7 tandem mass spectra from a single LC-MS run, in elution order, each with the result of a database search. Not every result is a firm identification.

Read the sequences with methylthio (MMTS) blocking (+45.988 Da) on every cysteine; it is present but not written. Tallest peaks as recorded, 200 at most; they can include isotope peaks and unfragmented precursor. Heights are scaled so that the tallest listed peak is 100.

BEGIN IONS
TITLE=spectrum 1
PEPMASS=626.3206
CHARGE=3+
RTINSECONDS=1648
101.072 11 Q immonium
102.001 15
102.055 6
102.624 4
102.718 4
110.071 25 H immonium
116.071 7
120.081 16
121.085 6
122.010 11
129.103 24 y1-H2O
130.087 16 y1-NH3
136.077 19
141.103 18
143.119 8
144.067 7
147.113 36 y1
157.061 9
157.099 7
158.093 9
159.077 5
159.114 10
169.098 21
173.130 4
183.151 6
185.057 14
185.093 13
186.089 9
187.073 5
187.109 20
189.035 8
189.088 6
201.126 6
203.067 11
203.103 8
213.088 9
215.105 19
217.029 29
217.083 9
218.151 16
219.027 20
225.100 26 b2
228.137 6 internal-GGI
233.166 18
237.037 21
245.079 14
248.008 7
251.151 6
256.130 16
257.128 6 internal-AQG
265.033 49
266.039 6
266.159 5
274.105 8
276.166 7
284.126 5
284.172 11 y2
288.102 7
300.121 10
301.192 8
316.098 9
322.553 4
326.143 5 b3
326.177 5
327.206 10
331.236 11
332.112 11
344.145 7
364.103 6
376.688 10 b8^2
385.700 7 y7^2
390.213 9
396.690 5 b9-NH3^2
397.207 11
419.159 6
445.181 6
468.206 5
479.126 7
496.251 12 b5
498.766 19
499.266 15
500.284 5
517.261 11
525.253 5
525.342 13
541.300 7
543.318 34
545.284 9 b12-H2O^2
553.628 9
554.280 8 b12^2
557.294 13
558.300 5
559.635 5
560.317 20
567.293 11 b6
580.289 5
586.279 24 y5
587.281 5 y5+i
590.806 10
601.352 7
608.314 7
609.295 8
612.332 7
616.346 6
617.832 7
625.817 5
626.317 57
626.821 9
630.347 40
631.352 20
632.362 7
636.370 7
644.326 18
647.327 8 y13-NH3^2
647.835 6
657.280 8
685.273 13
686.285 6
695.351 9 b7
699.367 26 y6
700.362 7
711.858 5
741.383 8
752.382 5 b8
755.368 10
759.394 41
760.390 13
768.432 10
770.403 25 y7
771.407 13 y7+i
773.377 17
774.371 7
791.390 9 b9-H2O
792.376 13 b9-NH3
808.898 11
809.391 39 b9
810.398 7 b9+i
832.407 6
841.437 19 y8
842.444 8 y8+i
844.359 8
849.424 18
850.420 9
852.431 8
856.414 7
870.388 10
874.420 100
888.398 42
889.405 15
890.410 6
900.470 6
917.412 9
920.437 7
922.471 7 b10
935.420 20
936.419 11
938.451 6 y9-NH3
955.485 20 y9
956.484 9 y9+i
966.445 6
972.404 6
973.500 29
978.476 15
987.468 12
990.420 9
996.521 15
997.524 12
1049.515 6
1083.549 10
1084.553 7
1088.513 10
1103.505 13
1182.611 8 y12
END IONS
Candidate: SHTVAAQGGINAALGNMHK
Probability correct: 0.99
Not ruled out: none
From protein: Succinate dehydrogenase [ubiquinone] flavoprotein subunit, mitochondrial (SDH1, Q00711); Organism: Saccharomyces cerevisiae; Precursor neutral mass: 1875.940 Da

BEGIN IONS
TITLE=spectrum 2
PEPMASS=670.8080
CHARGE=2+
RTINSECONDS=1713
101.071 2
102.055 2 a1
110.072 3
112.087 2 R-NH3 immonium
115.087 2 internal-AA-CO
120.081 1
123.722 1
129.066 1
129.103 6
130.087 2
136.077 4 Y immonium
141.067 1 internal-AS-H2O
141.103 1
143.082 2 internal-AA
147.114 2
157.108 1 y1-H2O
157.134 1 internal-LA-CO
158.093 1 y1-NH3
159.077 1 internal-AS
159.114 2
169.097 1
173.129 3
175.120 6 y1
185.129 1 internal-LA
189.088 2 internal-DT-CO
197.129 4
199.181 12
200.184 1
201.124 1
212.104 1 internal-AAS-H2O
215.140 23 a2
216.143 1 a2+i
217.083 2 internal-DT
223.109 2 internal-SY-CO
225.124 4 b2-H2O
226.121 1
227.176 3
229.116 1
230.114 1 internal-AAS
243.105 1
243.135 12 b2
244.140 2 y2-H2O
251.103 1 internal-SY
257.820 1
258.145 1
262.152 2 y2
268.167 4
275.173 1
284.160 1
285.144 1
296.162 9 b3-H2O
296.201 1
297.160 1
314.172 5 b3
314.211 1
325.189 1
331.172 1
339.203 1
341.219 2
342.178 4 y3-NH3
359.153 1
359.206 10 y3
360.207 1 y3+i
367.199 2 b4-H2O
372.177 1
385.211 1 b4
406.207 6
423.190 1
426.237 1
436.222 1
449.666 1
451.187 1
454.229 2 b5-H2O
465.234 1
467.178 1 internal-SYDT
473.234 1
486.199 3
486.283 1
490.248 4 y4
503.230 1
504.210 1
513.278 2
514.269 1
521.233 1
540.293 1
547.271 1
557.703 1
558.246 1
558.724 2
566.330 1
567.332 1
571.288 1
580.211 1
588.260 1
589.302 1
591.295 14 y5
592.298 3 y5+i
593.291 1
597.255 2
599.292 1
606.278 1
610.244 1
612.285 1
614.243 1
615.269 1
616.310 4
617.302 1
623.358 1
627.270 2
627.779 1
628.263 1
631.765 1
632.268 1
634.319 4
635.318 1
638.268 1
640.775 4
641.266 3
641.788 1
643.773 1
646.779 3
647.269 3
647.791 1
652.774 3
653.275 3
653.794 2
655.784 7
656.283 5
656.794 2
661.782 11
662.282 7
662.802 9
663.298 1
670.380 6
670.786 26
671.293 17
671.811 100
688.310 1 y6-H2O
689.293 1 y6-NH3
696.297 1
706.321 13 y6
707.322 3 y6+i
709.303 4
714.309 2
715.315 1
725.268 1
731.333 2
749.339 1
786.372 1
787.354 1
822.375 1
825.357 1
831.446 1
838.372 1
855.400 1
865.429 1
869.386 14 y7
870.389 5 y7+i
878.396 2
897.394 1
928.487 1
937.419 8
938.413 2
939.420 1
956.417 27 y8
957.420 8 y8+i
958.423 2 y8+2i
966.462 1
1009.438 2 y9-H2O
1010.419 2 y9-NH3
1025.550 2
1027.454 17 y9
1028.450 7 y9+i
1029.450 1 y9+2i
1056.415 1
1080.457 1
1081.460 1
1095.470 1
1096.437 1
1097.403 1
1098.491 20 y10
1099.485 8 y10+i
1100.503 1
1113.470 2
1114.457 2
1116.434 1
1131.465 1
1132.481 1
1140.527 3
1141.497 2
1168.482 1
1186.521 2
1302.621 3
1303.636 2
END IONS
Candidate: ELAASYDTMPSR
Probability correct: 0.99
Not ruled out: none
From protein: Uncharacterized peptide chain release factor-like protein YLR281C, mitochondrial (YLR281C, Q05863); Organism: Saccharomyces cerevisiae; Precursor neutral mass: 1339.601 Da

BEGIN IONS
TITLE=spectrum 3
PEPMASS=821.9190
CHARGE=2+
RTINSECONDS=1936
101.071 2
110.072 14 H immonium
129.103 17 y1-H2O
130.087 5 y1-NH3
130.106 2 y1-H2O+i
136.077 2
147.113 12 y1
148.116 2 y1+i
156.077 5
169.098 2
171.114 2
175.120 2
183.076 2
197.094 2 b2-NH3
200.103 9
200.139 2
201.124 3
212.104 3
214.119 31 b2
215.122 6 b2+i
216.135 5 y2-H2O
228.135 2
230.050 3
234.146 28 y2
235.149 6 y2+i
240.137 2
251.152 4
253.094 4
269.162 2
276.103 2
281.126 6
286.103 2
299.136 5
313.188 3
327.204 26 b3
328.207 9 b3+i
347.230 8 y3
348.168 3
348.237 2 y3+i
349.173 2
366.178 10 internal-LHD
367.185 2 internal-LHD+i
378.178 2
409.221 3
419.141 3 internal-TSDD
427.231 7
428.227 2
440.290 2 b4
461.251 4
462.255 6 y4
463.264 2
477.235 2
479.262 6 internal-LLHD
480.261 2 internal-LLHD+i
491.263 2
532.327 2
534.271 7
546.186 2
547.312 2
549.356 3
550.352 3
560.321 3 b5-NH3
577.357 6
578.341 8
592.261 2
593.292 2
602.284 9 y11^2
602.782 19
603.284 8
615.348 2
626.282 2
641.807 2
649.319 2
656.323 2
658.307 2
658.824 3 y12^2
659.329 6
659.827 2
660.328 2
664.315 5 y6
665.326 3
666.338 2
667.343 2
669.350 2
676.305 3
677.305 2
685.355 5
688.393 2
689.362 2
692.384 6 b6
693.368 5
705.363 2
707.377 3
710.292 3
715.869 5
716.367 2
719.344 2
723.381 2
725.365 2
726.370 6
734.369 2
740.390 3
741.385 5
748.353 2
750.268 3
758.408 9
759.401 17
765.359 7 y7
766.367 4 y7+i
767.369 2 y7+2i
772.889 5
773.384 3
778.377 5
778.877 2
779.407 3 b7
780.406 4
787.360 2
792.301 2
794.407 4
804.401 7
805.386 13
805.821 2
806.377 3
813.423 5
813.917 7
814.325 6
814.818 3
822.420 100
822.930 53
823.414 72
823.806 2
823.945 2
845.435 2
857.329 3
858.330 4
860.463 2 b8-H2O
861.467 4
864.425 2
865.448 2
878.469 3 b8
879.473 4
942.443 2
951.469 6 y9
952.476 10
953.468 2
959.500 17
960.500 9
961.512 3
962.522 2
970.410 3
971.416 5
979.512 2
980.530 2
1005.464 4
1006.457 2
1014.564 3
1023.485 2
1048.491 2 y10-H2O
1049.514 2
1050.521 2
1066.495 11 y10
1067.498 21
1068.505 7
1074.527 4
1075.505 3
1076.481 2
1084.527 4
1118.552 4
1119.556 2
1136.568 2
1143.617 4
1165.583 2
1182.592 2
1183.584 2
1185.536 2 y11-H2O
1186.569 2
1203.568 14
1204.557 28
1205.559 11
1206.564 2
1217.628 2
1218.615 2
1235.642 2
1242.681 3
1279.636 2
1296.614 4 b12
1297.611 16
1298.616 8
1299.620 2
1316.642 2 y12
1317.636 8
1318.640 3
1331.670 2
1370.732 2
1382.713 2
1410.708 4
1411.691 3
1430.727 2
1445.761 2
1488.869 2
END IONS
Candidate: VNLLHDSVTSDDISK
Probability correct: 0.99
Not ruled out: none
From protein: Heat shock protein 78, mitochondrial (HSP78, P33416); Organism: Saccharomyces cerevisiae; Precursor neutral mass: 1641.823 Da

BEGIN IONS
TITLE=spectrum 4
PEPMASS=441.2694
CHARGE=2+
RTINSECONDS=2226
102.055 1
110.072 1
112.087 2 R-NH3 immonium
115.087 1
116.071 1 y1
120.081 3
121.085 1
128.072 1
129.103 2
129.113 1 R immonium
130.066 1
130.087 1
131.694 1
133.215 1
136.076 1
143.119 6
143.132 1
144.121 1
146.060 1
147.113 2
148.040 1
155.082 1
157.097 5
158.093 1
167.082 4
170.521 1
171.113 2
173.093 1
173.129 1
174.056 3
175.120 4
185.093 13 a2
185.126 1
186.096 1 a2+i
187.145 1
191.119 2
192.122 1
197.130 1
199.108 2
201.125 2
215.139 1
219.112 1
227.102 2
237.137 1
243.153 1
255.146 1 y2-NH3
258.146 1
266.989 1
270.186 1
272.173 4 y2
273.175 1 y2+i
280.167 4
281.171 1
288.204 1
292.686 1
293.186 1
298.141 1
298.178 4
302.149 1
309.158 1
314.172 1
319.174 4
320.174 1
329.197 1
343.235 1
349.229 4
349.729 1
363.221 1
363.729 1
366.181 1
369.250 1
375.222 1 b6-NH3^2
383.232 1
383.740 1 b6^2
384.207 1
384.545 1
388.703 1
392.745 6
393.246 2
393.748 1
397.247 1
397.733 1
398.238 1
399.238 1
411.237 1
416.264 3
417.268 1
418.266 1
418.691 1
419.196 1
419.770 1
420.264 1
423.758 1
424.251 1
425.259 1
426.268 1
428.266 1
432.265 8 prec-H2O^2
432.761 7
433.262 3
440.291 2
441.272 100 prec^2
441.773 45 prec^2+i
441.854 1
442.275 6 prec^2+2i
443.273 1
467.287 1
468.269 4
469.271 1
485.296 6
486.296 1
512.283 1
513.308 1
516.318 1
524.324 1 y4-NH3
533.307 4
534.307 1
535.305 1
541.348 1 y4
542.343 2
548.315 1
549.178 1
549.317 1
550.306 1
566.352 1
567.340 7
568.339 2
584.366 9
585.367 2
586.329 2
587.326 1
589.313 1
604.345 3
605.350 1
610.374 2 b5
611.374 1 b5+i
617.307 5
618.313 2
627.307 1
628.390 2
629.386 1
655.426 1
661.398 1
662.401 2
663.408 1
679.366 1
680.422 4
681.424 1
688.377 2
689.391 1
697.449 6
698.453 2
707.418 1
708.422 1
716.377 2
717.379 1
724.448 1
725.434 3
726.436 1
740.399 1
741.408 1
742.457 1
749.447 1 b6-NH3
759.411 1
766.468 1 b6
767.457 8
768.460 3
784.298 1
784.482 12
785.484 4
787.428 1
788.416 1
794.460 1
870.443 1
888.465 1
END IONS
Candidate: DPKRLRP
Probability correct: 0.60
Not ruled out: none
Precursor neutral mass: 880.524 Da

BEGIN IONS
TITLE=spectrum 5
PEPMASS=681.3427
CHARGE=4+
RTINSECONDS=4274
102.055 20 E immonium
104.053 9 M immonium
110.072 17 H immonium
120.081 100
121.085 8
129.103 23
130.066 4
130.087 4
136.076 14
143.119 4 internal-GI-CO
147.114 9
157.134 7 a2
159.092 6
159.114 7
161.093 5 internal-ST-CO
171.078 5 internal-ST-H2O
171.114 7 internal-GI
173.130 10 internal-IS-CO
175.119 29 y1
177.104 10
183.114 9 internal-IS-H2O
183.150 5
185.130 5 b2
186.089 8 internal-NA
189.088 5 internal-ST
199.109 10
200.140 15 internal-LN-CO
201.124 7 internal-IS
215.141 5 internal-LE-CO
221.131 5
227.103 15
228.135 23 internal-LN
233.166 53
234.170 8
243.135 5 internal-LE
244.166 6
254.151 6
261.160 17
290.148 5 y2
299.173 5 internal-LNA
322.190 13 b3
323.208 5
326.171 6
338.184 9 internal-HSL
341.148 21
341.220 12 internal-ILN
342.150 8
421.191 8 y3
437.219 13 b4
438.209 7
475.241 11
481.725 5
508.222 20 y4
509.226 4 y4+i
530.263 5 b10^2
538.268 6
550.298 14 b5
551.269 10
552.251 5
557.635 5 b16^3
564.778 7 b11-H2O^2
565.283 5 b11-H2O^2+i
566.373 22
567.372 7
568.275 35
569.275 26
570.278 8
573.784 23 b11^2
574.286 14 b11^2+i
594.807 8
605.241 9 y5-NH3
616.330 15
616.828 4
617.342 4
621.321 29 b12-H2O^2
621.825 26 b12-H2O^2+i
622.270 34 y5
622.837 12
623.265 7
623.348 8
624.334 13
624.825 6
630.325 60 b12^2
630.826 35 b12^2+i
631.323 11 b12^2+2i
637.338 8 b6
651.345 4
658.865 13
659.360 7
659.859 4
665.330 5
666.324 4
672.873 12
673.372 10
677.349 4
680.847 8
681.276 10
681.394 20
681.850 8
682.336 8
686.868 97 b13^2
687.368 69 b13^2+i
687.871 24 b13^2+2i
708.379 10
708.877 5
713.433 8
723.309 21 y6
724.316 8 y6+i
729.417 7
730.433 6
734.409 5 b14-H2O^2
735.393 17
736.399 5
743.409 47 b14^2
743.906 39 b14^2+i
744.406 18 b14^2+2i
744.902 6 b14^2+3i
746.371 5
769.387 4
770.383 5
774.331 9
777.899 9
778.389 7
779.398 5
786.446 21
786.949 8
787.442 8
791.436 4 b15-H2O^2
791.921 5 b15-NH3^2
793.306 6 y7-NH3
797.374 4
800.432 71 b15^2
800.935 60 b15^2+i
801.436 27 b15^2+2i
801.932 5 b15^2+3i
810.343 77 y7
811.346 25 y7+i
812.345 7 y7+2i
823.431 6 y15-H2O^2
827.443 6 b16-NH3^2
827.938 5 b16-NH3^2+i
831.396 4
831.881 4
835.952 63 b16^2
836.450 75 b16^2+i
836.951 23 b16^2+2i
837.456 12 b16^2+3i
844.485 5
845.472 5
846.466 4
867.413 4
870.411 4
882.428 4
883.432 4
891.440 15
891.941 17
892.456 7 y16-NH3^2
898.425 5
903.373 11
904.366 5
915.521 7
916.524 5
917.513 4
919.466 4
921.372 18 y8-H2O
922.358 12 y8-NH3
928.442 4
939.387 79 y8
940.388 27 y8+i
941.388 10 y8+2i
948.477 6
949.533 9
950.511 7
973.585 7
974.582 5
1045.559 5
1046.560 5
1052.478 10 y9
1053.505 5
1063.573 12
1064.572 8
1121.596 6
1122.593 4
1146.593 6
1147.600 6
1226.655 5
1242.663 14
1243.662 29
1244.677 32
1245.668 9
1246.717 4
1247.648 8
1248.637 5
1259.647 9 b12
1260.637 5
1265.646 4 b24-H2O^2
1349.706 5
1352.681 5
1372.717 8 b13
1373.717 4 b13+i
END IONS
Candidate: ALHDISGIDHSLILNALESTNSMDR
Probability correct: 0.99
Not ruled out: none
From protein: Arginine--tRNA ligase, mitochondrial (MSR1, P38714); Organism: Saccharomyces cerevisiae; Precursor neutral mass: 2721.342 Da

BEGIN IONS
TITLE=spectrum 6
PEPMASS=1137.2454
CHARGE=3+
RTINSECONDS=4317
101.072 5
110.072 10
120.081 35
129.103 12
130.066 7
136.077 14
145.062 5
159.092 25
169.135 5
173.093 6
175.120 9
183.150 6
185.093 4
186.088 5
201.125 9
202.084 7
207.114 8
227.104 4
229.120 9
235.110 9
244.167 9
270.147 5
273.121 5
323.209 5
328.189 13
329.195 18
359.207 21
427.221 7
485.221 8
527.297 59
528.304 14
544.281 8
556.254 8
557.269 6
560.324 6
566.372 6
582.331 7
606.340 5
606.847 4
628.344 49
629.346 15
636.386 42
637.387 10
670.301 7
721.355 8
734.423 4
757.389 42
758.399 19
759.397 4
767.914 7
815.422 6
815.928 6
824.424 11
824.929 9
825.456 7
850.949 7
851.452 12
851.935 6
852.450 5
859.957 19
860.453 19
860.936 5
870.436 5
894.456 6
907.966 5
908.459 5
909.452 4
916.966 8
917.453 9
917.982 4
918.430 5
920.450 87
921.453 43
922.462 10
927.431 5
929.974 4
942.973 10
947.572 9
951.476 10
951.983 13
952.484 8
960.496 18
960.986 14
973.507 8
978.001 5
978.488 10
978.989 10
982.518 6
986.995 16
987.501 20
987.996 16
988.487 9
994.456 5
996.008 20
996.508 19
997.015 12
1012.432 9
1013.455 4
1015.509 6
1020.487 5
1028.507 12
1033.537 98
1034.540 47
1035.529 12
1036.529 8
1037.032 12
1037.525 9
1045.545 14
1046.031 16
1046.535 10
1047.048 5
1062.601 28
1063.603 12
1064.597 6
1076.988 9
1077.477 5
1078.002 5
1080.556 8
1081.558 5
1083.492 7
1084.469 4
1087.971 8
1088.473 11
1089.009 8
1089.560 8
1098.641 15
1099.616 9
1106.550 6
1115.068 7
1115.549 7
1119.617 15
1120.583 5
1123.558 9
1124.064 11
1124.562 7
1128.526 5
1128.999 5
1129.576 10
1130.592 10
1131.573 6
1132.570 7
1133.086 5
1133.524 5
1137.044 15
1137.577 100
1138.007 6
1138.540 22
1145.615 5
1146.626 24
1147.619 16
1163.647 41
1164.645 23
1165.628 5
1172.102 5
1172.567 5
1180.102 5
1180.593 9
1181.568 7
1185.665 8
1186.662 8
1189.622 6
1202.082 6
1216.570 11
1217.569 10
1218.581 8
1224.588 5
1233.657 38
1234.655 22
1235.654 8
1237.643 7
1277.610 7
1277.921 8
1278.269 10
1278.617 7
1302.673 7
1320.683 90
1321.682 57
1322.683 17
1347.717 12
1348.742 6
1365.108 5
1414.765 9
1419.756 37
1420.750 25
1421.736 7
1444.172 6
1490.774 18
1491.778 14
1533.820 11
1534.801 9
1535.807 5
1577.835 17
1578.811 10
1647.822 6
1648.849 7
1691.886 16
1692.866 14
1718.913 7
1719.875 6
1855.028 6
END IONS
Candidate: unidentified
Precursor neutral mass: 3408.714 Da

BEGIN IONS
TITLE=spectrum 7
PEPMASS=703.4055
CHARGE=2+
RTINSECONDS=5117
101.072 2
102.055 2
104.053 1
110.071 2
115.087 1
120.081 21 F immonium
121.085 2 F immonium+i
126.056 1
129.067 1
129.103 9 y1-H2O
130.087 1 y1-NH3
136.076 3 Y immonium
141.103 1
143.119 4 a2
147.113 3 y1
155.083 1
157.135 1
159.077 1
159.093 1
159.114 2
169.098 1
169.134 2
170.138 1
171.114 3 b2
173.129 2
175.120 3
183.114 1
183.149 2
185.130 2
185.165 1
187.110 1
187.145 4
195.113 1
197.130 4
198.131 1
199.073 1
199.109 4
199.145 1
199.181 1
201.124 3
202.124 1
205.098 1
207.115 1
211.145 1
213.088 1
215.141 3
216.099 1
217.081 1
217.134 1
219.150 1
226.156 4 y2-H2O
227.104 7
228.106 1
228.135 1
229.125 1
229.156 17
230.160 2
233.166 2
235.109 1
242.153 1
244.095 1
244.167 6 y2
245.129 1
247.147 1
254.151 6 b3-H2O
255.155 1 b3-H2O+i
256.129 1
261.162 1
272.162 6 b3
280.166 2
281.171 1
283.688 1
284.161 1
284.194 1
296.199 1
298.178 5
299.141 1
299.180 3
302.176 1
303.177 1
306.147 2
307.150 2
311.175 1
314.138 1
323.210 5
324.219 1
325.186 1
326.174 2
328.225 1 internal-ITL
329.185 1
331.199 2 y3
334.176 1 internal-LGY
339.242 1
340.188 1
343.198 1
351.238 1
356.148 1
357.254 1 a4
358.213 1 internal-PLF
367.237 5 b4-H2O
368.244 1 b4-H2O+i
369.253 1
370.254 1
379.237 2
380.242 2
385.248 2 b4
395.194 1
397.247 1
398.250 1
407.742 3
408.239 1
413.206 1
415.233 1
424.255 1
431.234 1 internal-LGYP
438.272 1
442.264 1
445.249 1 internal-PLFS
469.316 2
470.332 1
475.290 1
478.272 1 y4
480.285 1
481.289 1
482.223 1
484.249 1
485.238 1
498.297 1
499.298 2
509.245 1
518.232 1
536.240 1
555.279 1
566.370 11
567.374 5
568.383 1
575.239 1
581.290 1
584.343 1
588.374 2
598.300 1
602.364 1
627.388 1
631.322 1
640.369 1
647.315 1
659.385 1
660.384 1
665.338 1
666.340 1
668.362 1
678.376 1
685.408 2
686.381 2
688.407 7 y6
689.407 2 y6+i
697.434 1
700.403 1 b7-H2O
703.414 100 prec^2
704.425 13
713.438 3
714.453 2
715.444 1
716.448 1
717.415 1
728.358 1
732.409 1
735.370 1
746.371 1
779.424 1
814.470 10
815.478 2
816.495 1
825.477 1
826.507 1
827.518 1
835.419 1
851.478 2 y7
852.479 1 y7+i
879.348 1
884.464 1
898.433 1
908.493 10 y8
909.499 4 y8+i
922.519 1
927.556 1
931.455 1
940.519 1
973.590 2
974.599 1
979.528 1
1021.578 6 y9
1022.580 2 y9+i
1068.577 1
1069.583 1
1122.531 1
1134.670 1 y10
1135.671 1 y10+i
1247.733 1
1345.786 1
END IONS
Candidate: GITLLGYPLFSPK
Probability correct: 0.99
Not ruled out: none
From protein: Sporulation-specific protein 73 (SPO73, P40031); Organism: Saccharomyces cerevisiae; Precursor neutral mass: 1404.796 Da

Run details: Material from Saccharomyces cerevisiae was analysed. Experimental condition: material: mitochondria; method: Orbitrap Exploris 480, DDA positive mode. Enzymatic digestion was performed using trypsin.